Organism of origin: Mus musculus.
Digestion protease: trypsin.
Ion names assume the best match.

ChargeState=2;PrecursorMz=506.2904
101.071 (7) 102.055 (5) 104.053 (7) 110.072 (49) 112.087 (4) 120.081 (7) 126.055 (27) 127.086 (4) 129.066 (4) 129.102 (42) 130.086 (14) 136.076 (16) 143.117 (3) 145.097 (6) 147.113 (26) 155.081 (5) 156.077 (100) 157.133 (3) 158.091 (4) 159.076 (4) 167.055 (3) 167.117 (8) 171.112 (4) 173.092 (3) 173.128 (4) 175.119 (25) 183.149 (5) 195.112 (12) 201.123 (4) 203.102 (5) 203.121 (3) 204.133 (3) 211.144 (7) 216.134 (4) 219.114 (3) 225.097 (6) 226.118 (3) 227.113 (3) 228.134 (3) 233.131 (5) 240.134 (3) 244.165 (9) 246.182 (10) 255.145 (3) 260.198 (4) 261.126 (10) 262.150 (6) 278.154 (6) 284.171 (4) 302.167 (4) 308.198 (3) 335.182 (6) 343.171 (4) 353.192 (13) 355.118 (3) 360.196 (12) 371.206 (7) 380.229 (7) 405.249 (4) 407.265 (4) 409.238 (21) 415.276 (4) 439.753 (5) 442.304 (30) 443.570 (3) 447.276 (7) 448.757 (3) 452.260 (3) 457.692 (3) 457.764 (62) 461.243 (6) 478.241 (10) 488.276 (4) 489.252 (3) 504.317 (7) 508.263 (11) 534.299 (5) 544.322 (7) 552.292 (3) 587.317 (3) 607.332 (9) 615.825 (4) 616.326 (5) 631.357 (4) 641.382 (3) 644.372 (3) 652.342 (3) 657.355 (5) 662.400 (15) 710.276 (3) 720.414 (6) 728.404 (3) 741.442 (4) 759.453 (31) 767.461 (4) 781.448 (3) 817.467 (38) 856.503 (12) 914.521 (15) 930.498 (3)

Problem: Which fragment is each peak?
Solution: y(1) (156.077) | y(8)++ (457.764) | imm H (110.072) | y(7) (817.467) | y(7)++ (409.238) | internal PLVHSK (662.400) | y(8) (914.521) | y(3)-H2O (353.192) | b(8) (856.503) | b(2) (195.112) | y(4) (508.263) | y(5) (607.332) | a(2) (167.117) | b(5) (504.317) | internal PPLVH (544.322) | internal PL (211.144) | y(3) (371.206) | internal HS (225.097) | y(6) (720.414) | internal PLVHS (534.299) | internal PL-CO (183.149) | b(4) (405.249) | internal PPLVHS (631.357) | y(2) (284.171) | internal SK (216.134) | internal PPLV (407.265) | internal VHSK (452.260) | y(8)-H2O++ (448.757) | b(7) (728.404) | internal PPL (308.198) | b(6) (641.382)

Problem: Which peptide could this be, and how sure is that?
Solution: PPPLVHSKH
How sure: confident

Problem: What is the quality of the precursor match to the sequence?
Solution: The computed m/z is 506.2904; the error is therefore +0.1 ppm.

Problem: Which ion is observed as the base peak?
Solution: The signal at m/z 156.077 corresponds to y(1), namely the last residue (H), charge 1+.

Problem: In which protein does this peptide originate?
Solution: Creatine kinase U-type, mitochondrial (Ckmt1, P30275), residues 410 to 418.

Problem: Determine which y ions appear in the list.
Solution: y1, y2, y3, y4, y5, y6, y7 and y8.